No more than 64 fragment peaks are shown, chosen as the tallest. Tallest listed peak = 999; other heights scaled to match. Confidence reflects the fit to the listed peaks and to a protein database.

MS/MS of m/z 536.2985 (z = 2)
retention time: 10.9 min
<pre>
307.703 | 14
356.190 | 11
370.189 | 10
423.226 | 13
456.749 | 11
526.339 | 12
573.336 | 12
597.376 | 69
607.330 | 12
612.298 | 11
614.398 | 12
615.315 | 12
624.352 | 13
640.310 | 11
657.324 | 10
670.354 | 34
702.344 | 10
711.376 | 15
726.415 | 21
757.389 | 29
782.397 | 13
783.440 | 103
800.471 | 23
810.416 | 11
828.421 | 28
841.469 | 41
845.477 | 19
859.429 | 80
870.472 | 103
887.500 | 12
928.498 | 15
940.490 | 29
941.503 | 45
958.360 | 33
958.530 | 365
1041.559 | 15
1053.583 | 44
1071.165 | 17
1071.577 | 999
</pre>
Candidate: (+42.01)-AASGEARRVL [secure]
Formula: C44H78N16O15 | Calculated mass: 1070.5833 Da | Mass error: -0.8 ppm | Matched intensity: 77% | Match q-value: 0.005 | Organism: Mus musculus | Neutral mass: 1070.582 Da
Explained peaks:
307.703 → y5^2
526.339 → y4-NH3
597.376 → y5-NH3
614.398 → y5
726.415 → y6-NH3
783.440 → y7-NH3
800.471 → y7
870.472 → y8-NH3
887.500 → y8
940.490 → b9
941.503 → y9-NH3
958.530 → y9
1071.577 → prec

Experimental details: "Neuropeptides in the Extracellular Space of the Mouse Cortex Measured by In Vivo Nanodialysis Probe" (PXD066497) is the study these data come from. The specimen is from Mus musculus. Dialysate: collected in capillaries, C18 ZipTip cleanup. Tissue: three-step extraction (water, acidified acetone, 0.25% formic acid). nanoElute C18 column (75 µm x 150 mm), 0.1% formic acid/acetonitrile gradient, timsTOF Pro, DDA-PASEF or PRM-PASEF. A protease was not used on the sample before the peptides were measured. MS/MS acquired on timsTOF Pro.